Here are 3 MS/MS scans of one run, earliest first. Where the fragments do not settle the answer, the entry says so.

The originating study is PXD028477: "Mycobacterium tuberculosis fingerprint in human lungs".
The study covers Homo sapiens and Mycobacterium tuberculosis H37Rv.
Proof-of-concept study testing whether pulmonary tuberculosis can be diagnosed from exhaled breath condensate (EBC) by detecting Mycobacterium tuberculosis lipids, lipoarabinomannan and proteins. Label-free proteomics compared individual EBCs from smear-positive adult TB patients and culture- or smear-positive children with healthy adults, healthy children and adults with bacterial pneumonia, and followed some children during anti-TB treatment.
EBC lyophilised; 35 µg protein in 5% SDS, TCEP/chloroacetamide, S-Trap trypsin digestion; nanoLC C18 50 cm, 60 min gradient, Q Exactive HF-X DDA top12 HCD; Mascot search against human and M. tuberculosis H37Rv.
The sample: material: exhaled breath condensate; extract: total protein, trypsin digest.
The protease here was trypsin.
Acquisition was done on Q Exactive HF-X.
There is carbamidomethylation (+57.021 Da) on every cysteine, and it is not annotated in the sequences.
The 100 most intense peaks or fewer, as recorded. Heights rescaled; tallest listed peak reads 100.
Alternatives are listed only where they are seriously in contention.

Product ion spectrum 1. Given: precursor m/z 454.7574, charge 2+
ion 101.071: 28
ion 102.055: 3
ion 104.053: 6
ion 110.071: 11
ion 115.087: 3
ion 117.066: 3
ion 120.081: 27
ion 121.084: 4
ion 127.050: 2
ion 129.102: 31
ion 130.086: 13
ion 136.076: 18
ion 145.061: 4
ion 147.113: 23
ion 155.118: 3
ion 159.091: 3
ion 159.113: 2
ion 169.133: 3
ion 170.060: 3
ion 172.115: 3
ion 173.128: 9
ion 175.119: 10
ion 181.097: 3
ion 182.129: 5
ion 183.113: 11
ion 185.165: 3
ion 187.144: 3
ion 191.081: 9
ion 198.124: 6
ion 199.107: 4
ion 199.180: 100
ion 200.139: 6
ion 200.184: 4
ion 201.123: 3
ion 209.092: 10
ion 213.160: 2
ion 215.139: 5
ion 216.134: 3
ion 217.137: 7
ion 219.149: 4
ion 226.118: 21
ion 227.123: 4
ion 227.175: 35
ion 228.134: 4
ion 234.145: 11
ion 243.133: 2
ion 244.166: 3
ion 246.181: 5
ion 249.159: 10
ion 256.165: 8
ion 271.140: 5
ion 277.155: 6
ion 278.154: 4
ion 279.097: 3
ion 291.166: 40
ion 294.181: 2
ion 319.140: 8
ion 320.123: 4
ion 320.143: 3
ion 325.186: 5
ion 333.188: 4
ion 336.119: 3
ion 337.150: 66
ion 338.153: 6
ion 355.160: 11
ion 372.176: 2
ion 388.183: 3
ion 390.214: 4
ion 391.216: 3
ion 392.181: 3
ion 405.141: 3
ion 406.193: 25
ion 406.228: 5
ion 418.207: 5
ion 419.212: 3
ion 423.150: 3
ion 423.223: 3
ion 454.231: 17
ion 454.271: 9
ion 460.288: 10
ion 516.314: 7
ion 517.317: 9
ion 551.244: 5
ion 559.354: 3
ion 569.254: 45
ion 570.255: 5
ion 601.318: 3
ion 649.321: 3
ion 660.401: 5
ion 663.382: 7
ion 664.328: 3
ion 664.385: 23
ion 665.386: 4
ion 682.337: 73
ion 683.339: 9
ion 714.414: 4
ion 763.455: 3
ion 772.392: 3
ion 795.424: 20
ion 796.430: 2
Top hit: no reliable match

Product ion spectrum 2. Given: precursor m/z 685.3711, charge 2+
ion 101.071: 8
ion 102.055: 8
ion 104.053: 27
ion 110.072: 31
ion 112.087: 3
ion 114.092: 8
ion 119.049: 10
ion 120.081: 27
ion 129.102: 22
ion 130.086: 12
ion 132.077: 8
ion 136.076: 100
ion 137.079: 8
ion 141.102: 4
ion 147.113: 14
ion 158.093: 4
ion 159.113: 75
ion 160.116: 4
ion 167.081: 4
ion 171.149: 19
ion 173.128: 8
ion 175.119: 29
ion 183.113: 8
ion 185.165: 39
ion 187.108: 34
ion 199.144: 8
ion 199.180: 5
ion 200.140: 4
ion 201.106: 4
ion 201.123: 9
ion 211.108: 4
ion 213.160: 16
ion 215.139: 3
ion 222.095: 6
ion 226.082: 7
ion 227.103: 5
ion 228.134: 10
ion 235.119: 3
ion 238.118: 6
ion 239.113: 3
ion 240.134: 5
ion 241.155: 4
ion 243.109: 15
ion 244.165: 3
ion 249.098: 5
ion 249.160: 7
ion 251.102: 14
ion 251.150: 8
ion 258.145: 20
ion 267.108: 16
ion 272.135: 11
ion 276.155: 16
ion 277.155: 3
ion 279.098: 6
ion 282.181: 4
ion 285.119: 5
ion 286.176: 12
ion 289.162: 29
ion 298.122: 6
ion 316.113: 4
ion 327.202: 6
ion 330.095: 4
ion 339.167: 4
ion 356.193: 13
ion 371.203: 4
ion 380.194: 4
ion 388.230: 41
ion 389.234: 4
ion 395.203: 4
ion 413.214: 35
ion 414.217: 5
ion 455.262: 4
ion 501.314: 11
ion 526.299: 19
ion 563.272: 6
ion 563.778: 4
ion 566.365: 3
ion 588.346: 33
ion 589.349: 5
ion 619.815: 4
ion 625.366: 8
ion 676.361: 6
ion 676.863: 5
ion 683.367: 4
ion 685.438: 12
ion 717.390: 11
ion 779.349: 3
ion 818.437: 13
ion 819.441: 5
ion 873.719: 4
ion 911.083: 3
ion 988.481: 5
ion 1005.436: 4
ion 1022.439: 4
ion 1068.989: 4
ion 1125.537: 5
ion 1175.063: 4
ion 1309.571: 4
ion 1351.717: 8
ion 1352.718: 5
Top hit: no reliable match

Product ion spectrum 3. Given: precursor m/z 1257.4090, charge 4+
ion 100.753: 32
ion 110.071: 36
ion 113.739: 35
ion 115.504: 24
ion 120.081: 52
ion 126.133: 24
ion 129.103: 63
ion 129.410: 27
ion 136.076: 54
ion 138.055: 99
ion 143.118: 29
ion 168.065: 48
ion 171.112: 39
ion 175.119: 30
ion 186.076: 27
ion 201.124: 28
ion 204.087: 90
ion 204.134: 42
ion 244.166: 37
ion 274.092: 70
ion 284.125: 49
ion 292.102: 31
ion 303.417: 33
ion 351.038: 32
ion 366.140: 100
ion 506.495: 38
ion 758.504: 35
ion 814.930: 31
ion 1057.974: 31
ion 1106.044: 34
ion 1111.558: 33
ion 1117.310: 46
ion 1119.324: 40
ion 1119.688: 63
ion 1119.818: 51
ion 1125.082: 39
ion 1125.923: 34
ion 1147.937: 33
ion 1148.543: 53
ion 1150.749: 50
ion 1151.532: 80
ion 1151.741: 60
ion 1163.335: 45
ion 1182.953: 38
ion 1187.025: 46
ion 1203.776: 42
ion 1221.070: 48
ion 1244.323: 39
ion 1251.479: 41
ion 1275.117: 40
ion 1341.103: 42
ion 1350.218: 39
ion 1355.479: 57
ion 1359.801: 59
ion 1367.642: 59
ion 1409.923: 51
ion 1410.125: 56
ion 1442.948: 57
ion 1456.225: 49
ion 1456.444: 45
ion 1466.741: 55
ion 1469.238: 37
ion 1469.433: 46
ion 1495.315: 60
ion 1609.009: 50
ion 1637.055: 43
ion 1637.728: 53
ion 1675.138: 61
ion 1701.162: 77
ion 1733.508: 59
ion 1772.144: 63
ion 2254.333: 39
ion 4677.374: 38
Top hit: none found